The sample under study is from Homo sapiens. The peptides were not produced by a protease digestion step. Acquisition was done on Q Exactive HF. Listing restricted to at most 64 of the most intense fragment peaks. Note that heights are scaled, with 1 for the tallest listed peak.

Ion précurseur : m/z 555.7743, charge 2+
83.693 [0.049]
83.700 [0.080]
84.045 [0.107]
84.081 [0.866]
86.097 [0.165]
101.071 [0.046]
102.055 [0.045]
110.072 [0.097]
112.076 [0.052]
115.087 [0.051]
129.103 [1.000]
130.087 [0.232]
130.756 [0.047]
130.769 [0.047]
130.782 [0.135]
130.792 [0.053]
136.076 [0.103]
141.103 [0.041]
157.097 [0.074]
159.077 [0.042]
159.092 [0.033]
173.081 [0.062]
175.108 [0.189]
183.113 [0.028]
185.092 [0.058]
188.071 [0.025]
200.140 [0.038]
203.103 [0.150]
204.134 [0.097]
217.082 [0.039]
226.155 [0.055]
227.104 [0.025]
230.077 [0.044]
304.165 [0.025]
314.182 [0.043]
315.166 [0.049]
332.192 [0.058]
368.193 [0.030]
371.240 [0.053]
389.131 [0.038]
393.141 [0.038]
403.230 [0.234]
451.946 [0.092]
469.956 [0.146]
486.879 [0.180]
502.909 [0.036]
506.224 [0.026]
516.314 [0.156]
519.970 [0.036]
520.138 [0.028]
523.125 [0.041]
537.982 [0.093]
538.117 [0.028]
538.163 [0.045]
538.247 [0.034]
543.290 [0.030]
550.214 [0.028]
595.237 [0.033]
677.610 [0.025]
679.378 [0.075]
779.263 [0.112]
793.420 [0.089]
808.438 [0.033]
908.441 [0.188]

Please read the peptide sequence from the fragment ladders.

In neutral form, the 2+ precursor at m/z 555.7743 has a mass of 1109.534 Da.

Series: y; read from: C-terminus; start: water plus a proton (19.018):
y2 204.134: +185.116 = possibly G + K (order not shown)
y3 332.192: +128.058 = Q
y4 403.230: +71.038 = A
y5 516.314: +113.084 = L/I
y6 679.378: +163.064 = Y
y7 793.420: +114.042 = N
y8 908.441: +115.021 = D
Step from the final y ion to the whole peptide (MH+): 202.10 = tentatively T + T

Series: b; read from: N-terminus; start: a proton (1.007):
b2 203.103: +202.096 = possibly A + M, or C + V, or T + T (order not shown)
b? 595.237: +392.134 = unidentified residues

The steps fix {202.096}DNYLAQ{185.116}, where a mass stands for residues that they leave open. Each L may be isoleucine.

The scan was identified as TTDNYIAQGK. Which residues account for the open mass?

202.096 Da is TT, whose residues add up to 202.095.
185.116 Da is GK, whose residues add up to 185.116.
Its calculated mass is 1109.535 Da, and the precursor gives 1109.534.

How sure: confident, 99%
Annotated peaks: 129.103 [y1-H2O+], 84.081 [K-NH3 immonium], 403.230 [y4+], 130.087 [y1-NH3+], 175.108 [a2+], 908.441 [y8+], 86.097 [L/I immonium], 516.314 [y5+], 203.103 [b2+], 84.045 [Q-NH3 immonium], 136.076 [Y immonium], 204.134 [y2+], 793.420 [y7+], 679.378 [y6+], 332.192 [y3+], 185.092 [b2-H2O+], 315.166 [y3-NH3+], 101.071 [Q immonium], 314.182 [y3-H2O+], 393.141 [internal-DNY], 595.237 [b5+], 506.224 [internal-DNYI]